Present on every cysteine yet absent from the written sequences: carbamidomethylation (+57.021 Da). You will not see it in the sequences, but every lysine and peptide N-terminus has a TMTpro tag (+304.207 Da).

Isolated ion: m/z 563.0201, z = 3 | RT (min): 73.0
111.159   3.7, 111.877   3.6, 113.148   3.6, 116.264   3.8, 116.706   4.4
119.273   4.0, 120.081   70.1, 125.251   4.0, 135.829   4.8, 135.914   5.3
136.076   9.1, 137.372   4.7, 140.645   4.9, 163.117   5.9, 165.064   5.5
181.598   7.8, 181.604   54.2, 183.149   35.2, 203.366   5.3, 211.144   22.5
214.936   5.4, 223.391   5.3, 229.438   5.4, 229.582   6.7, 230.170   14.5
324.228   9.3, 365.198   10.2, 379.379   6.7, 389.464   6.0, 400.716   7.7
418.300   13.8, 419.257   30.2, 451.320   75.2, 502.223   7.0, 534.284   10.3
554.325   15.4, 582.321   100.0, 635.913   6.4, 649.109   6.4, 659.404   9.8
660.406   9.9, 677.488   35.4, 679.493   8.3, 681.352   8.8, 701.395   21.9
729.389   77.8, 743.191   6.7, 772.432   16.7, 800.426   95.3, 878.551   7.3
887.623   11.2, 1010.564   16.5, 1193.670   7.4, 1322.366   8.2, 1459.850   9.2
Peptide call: NYFAPLLLK (confidence 0.98)
Mods: only the fixed ones
Chemical formula: C70[13C]14H133N13[15N]4O18
Calculated mass: 1686.0366 Da
Share of listed intensity explained: 67%
Protein match: NPC intracellular cholesterol transporter 1 (Npc1, O35604)
What each peak is: 451.32 y1; 677.49 y3; 887.62 y5; 419.26 b1; 582.32 b2; 729.39 b3; 800.43 b4; 1010.56 b6; 554.33 a2; 701.40 a3; 772.43 a4; 183.15 int(PL-CO); 211.14 int(PL); 324.23 int(PLL); 120.08 immonium F; 136.08 immonium Y

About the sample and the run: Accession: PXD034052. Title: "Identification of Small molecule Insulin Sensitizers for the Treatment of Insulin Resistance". Sample organism: Mus musculus. Peptides were generated by digestion with trypsin. Instrument: Orbitrap Eclipse; fragmentation: HCD.